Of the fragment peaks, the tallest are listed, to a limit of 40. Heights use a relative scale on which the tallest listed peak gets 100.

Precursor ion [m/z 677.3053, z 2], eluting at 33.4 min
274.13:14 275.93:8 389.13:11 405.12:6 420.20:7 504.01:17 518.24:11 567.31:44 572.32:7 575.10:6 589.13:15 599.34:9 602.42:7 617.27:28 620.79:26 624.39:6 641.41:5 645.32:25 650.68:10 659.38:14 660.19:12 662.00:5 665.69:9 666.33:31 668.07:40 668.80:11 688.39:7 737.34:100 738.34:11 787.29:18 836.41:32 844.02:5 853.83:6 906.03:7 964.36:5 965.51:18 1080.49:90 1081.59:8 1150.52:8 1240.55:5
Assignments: 737.34 is y7+, 1080.49 is y10+, 567.31 is y5+, 668.07 is prec-H2O++, 836.41 is y8+, 666.33 is y6+, 617.27 is b5+, 620.79 is y11++, 965.51 is y9+, 787.29 is b7+, 274.13 is b2+, 518.24 is b4+, 389.13 is b3+, 738.34 is y7+ iso1, 599.34 is b5-H2O+, 1150.52 is b10+, 1081.59 is y10+ iso1, 688.39 is b6+, 420.20 is y4+, 1240.55 is y11+
Candidate: IC[Carbamidomethyl]DEVAVM[Oxidation]ESGK (0.99)
Error: +0.6 ppm
Intensity explained: 74%
From protein: Methionine import ATP-binding protein MetN 2 (metN2, Q99VG8)
Organism: Staphylococcus aureus
Residues the ladder does not order: E9-S10, G11-K12

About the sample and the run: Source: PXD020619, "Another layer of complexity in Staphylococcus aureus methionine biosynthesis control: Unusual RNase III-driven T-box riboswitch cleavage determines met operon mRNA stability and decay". Biological source: Staphylococcus aureus subsp. aureus str. Newman. Sample conditions: strain: Newman; material: cells; medium: chemically defined medium without methionine; treatment: methionine addition after methionine deprivation; dose: 10 mM methionine; time: 60 min after methionine addition; method: Orbitrap Elite, label-free. Digest: trypsin. The method of fragmentation was CID. Fragment m/z values are accurate only to about 0.5.